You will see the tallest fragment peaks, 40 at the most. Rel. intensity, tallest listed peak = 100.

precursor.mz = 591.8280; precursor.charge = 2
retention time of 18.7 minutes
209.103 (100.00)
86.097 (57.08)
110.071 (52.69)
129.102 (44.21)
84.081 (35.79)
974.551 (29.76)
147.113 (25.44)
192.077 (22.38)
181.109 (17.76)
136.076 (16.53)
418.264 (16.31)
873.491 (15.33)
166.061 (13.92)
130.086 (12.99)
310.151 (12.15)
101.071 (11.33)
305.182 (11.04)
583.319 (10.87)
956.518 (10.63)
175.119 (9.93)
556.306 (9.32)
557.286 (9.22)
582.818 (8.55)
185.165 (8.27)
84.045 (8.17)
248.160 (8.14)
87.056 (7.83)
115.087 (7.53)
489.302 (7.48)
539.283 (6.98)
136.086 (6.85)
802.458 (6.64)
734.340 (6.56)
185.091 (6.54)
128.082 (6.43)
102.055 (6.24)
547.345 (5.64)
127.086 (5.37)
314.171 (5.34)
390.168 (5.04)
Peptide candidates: {"AHTAELAALGTK": "99%"}
Mods: none; Precursor mass error: +0.9 ppm; Explained intensity: 75%; Cleavages seen: 9 of 11; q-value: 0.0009; Order taken from the database: E5-A7
Explained peaks: Imm-E-H2O at 84.045 | Imm-K-NH3 at 84.081 | Imm-L/I at 86.097 | Imm-E at 102.055 | Imm-H at 110.071 | y1-H2O at 129.102 | y1-NH3 at 130.086 | y1 at 147.113 | a2 at 181.109 | b2 at 209.103 | y2 at 248.160 | y3 at 305.182 | b3 at 310.151 | int. AEL at 314.171 | y4 at 418.264 | y5 at 489.302 | y11++ at 556.306 | parent-H2O++ at 582.818 | parent-NH3++ at 583.319 | y8 at 802.458 | y9 at 873.491 | y10 at 974.551

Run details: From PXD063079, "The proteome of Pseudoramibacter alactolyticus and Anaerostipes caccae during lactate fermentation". Organisms in this study: Anaerostipes caccae and Pseudoramibacter alactolyticus. The protein sample was treated with trypsin for digestion. Which instrument and fragmentation? Q Exactive and HCD.